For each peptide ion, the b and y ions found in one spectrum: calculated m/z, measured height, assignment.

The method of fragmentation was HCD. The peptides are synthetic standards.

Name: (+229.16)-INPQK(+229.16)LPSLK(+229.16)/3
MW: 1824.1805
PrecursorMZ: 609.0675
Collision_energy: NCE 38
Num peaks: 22
337.226 4 y4^2+
343.254 39 b1
376.276 25 y1
457.297 42 b2
489.360 11 y2
520.337 70 b5^2+
554.350 3 b3
572.397 10 y6^2+
576.392 15 y3
576.879 74 b6^2+
625.405 1 b7^2+
636.426 3 y7^2+
668.921 9 b8^2+
673.445 100 y4
682.409 6 b4
684.953 54 y8^2+
725.463 6 b9^2+
741.974 35 y9^2+
786.529 15 y5
1039.666 2 b5
1143.786 1 y6
1152.750 2 b6

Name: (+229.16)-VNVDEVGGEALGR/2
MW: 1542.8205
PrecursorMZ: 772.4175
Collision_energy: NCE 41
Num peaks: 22
175.119 69 y1
232.140 21 y2
329.239 68 b1
345.224 14 y3
416.262 69 y4
443.282 74 b2
542.350 25 b3
545.304 7 y5
602.326 11 y6
657.377 94 b4
659.347 30 y7
758.416 68 y8
786.419 100 b5
885.488 25 b6
887.458 100 y9
942.509 15 b7
999.531 26 b8
1002.485 26 y10
1101.553 16 y11
1128.573 27 b9
1199.611 14 b10
1215.596 33 y12

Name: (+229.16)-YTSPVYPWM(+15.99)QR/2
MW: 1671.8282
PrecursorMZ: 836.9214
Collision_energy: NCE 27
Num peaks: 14
175.119 32 y1
303.178 12 y2
393.234 100 b1
494.281 54 b2
581.313 88 b3
733.345 32 y5
777.434 56 b5
896.408 15 y6
940.498 78 b6
1092.530 23 y8
1179.562 9 y9
1223.630 5 b8
1280.609 18 y10
1498.724 4 b10

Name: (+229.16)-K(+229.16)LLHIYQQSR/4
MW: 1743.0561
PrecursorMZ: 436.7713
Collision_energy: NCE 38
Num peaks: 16
175.119 24 y1
262.151 7 y2
294.218 14 b1^2+
317.557 5 b4^3+
350.760 43 b2^2+
390.210 14 y3
407.302 100 b3^2+
475.831 73 b4^2+
518.268 29 y4
532.373 5 b5^2+
587.428 5 b1
613.905 2 b6^2+
681.331 37 y5
700.512 5 b2
794.416 5 y6
813.596 8 b3

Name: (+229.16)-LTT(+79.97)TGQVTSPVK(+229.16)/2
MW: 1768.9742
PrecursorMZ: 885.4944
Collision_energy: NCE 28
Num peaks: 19
343.254 63 b1
376.276 97 y1
444.302 45 b2
475.344 5 y2
572.397 100 y3
625.316 8 b3
659.429 50 y4
726.364 5 b4
760.477 67 y5
783.385 8 b5
859.545 37 y6
911.444 17 b6
987.604 10 y7
1010.512 18 b7
1044.625 42 y8
1111.560 3 b8
1145.673 63 y9
1394.713 9 b11
1427.734 7 y11

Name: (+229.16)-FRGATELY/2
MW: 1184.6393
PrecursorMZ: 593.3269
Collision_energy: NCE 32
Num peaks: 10
182.081 18 y1
295.165 9 y2
377.239 1 b1
381.727 5 b5^2+
446.248 100 b6^2+
502.790 46 b7^2+
533.340 2 b2
762.446 3 b5
891.489 40 b6
1004.573 11 b7

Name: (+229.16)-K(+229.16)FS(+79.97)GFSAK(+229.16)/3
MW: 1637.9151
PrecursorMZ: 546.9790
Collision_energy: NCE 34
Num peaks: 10
294.218 74 b1^2+
367.752 66 b2^2+
376.276 89 y1
447.313 52 y2
451.251 12 b3^2+
534.345 100 y3
553.296 25 b5^2+
587.428 11 b1
681.413 23 y4
738.435 89 y5

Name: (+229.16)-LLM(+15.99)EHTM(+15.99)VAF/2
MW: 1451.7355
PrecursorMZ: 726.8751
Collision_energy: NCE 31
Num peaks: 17
166.086 3 y1
237.123 4 y2
336.192 1 y3
343.254 7 b1
435.241 26 b5^2+
456.338 8 b2
483.227 2 y4
485.765 62 b6^2+
559.283 100 b7^2+
584.275 2 y5
608.817 46 b8^2+
644.336 35 b9^2+
721.334 2 y6
732.416 19 b4
869.475 17 b5
970.523 6 b6
1117.558 1 b7